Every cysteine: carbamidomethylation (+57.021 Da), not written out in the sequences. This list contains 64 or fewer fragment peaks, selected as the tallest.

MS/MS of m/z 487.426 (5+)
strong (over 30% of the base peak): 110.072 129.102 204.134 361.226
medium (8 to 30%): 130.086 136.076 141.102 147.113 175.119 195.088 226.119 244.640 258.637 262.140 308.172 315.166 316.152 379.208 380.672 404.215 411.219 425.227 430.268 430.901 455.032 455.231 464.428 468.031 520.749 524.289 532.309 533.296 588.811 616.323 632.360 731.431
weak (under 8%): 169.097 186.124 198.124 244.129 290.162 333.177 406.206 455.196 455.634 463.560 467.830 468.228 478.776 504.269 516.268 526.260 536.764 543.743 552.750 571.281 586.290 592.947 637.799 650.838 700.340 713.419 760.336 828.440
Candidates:
- HGLAHDEM(ox)KS(ph)PREPGYKAEGK (confidence 0.99)
Modified residues: oxidation on M8 and phosphorylation on S10 | Formula: C100H158N31O36PS | Monoisotopic mass: 2432.0944 Da | Cleavages seen: 13 of 20 | Protein: Thyroid hormone receptor-associated protein 3 (THRAP3, Q9Y2W1) | Residues: 689-709 | Species: Homo sapiens | Residues the ladder does not order: H1-G2, M8-S10, P11-E13, P14-Y16
Peaks accounted for: H immonium = 110.072, y1-H2O = 129.102, y1-NH3 = 130.086, Y immonium = 136.076, y1 = 147.113, y2-H2O = 186.124, b2 = 195.088, y2 = 204.134, b5++ = 258.637, b3-H2O = 290.162, b3 = 308.172, y3-H2O = 315.166, b6++ = 316.152, y3 = 333.177, b4 = 379.208, b7++ = 380.672, y4 = 404.215, y11+++ = 411.219, y8++ = 425.227, prec-H3PO4^5 = 467.830, prec-H3PO4^5 iso1 = 468.031, prec-H3PO4^5 iso2 = 468.228, b5 = 516.268, y5 = 532.309, b10-H3PO4++ = 552.750, y11++ = 616.323, y12-H3PO4++ = 650.838, internal-PREPGY = 700.340, b7 = 760.336

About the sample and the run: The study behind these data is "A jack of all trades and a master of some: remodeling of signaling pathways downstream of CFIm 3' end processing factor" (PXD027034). Sampled organism(s): Homo sapiens. The sample: material: cultured cells (cell line). Measured on Q Exactive HF.